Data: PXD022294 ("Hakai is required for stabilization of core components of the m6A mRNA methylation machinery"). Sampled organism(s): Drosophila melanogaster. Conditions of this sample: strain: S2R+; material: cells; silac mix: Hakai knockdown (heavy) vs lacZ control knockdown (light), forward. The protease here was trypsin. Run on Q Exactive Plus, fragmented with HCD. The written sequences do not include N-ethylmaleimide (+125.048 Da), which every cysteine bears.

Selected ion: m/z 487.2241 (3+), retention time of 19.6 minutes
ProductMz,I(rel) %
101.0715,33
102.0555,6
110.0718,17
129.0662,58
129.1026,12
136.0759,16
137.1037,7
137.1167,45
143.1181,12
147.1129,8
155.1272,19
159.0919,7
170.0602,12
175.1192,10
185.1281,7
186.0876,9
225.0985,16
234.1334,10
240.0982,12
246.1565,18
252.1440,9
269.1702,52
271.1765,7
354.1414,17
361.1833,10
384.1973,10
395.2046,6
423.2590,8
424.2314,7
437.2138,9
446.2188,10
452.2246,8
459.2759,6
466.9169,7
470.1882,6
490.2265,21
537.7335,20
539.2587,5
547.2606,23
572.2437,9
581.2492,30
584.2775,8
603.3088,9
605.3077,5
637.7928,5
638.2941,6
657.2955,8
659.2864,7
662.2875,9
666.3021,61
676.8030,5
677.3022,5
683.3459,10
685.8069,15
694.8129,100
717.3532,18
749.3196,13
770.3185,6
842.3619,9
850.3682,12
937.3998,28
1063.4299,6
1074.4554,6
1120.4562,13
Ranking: {"AGGLSHSTSDYDNK[Label:13C(6)15N(2)]": "very high"}
Modified residues: a heavy SILAC label on K14
Molecular formula: C53[13C]6H90N16[15N]2O25
Share of listed intensity explained: 65%
Bonds covered: 13 of 13
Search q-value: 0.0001
Species: Drosophila melanogaster
Neutral mass: 1458.650 Da
Stretches of unproven order: none
Fragment matches: 101.0715 [a2] | 110.0718 [Imm-H] | 129.0662 [b2] | 136.0759 [Imm-Y] | 137.1167 [y1-H2O] | 155.1272 [y1] | 186.0876 [b3] | 225.0985 [internal-SH] | 252.1440 [y2-NH3] | 269.1702 [y2] | 384.1973 [y3] | 395.2046 [internal-GLSH] | 537.7335 [y9(2+)] | 547.2606 [y4] | 572.2437 [y10-H2O(2+)] | 581.2492 [y10(2+)] | 637.7928 [y11(2+)] | 638.2941 [y11(2+) isotope] | 657.2955 [y12-H2O(2+)] | 662.2875 [y5] | 666.3021 [y12(2+)] | 685.8069 [y13-H2O(2+)] | 694.8129 [y13(2+)] | 749.3196 [y6] | 850.3682 [y7] | 937.3998 [y8] | 1074.4554 [y9]